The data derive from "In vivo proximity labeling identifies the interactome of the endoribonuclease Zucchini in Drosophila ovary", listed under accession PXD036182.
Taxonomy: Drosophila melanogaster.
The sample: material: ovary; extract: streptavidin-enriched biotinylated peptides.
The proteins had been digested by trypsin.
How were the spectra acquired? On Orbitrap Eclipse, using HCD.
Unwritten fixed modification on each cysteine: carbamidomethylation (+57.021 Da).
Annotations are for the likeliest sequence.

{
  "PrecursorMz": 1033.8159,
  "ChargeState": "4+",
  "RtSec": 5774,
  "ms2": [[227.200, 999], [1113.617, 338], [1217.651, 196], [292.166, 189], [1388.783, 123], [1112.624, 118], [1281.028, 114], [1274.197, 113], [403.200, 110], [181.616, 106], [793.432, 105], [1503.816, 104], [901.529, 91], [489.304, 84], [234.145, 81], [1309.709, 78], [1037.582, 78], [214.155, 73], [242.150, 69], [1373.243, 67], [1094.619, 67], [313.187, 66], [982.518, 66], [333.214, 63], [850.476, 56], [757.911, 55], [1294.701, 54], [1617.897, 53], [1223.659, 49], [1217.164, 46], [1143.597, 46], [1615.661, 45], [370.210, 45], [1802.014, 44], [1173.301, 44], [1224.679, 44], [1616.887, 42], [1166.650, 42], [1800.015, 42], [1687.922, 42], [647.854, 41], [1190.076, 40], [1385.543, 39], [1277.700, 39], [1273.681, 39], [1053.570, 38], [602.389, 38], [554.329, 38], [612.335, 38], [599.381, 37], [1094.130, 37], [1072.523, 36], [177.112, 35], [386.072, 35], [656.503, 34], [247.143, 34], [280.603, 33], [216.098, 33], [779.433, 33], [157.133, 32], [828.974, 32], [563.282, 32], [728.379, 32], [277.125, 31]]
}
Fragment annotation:
int. IQ-CO 214.155
y_2 234.145
int. IQ 242.150
b_2 292.166
int. AIQ 313.187
y_3 333.214
y_5 489.304
y_6 602.389
b_13 2+ 757.911
b_14 2+ 793.432
y_9 901.529
y_20 2+ 1037.582
b_9-NH3 1072.523
y_21 2+ 1094.130
y_11 1113.617
y_23 2+ 1217.651
y_12-NH3 1224.679
b_11 1273.681
y_24 2+ 1274.197
y_36 3+ 1281.028
y_25 2+ 1309.709
y_13 1388.783
y_14 1503.816
y_15 1616.887
y_15 M+1 1617.897
y_16 1687.922
Candidate sequences: {"YKPNLSEEKAIQLAISCLSSVLAIDFKPN(+0.98)GIEIGVVSK": 0.85, "something else": 0.15}
Elemental formula: C186H307N45O58S; Mass error: +4.1 ppm; Matched intensity: 46%; Bonds covered: 17 of 37; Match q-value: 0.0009; Protein: Proteasome subunit alpha type-6 (Prosalpha1, Q9XZJ4); Position in protein: 183-220; Residues the ladder does not order: Y1-K2, P3-I11, Q12-L13, S16-C17, S19-L22, F26-K27, P28-N29, G30-E32, G34-V35, S37-K38